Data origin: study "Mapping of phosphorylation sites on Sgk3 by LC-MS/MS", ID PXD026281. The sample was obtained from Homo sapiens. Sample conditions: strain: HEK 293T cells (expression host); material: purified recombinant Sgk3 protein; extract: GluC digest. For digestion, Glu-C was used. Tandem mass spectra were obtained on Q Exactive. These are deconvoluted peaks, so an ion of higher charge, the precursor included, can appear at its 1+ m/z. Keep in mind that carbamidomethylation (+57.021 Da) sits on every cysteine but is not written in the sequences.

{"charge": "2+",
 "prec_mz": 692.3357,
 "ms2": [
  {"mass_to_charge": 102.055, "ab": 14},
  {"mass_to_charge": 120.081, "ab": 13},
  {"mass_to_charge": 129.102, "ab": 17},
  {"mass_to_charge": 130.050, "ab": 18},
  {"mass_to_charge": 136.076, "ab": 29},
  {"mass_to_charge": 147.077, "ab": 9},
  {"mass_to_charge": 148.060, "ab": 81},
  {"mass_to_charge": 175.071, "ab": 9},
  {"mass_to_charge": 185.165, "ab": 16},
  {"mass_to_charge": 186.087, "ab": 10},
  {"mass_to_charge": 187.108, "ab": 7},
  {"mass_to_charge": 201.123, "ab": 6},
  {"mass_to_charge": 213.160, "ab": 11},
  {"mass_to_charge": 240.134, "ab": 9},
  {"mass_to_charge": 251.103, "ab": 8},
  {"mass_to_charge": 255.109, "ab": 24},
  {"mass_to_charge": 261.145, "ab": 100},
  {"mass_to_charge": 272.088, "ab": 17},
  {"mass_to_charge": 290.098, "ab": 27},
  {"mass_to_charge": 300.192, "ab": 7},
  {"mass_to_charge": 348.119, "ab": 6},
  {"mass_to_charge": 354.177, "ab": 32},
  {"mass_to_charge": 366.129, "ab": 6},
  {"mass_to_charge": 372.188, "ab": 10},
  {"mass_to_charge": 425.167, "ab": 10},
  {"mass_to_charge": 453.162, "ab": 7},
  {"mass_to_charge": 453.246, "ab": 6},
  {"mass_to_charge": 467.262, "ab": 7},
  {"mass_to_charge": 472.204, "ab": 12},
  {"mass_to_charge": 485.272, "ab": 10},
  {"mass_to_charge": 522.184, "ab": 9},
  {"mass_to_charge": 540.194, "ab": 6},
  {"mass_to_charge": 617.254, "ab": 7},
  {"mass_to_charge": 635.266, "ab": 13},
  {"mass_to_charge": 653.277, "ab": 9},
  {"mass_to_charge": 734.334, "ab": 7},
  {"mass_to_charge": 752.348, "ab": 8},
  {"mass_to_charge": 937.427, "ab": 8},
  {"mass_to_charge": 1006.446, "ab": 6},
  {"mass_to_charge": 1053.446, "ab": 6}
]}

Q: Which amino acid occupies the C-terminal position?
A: That is glutamate (E).

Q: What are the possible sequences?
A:
1) SSDYSIVNASVLE (confidence 0.99)

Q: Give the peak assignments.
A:
mz,ion
261.145,y2
148.060,y1
136.076,Y immonium
290.098,b3
130.050,y1-H2O
272.088,b3-H2O
185.165,IV-CO internal
102.055,E immonium
635.266,b6-H2O
213.160,IV internal
186.087,NA internal
372.188,VNAS internal
425.167,a4
175.071,b2
522.184,b5-H2O
147.077,a2
653.277,b6
251.103,YS internal
752.348,b7
937.427,b9
187.108,SV internal
300.192,SIV internal
453.162,b4
734.334,b7-H2O
540.194,b5
1006.446,b10-H2O
348.119,SDY-H2O internal
366.129,SDY internal
201.123,SI internal

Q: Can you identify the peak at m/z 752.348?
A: The annotation at m/z 752.348 is b7, which stands for the first 7 residues (SSDYSIV), charge 1+.

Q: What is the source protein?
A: Serine/threonine-protein kinase Sgk3 (SGK3, Q96BR1), residues 465 to 477.

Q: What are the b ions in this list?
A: b2, b3, b4, b5, b6, b7 and b9.